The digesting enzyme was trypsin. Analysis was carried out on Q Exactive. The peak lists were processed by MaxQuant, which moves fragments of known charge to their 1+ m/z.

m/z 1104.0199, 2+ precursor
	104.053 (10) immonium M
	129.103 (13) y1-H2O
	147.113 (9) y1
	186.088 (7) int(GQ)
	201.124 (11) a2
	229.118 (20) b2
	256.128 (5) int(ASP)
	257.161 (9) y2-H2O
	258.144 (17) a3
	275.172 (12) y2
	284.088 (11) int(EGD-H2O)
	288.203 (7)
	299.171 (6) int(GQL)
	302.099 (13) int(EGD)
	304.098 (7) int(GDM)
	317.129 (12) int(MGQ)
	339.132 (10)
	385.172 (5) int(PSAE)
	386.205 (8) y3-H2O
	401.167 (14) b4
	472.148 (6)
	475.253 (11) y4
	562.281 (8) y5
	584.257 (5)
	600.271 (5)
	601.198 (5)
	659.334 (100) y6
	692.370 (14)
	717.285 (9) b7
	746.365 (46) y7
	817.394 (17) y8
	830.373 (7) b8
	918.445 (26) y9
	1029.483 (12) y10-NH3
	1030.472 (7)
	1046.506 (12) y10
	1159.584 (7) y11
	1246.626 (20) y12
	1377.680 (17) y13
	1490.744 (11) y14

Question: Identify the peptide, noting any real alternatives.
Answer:
  VEGDMGQLMSIQTASPSAEQK (confident, 99%)

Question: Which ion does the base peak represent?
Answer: For m/z 659.334, the assignment is y6: the last 6 residues (PSAEQK), charge 1+.